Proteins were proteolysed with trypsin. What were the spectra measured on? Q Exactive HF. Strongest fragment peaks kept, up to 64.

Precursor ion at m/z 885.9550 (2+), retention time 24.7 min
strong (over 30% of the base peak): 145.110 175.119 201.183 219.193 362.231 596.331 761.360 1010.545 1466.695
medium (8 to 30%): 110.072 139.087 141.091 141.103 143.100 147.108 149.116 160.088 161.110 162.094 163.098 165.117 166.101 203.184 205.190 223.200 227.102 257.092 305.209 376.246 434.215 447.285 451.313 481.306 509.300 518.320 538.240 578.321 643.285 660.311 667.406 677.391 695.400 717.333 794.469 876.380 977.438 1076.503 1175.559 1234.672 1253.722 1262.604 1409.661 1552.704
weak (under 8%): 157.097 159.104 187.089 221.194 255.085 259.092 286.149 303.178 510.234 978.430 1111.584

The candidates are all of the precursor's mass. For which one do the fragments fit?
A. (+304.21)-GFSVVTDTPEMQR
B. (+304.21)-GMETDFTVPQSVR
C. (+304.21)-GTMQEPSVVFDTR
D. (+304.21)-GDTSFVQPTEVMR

Choice A, (+304.21)-GFSVVTDTPEMQR.

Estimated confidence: 0.99
Peak annotations:
y_1: 175.119
int(PE): 227.102
y_2-NH3: 286.149
y_2: 303.178
whole tag: 305.209
b_1: 362.231
y_3: 434.215
a_2: 481.306
b_2: 509.300
b_3-H2O: 578.321
b_3: 596.331
y_5-NH3: 643.285
y_5: 660.311
a_4: 667.406
b_4-H2O: 677.391
b_4: 695.400
y_6: 761.360
b_5: 794.469
y_7: 876.380
y_8: 977.438
b_7: 1010.545
y_9: 1076.503
b_8: 1111.584
y_10: 1175.559
y_11: 1262.604
y_12: 1409.661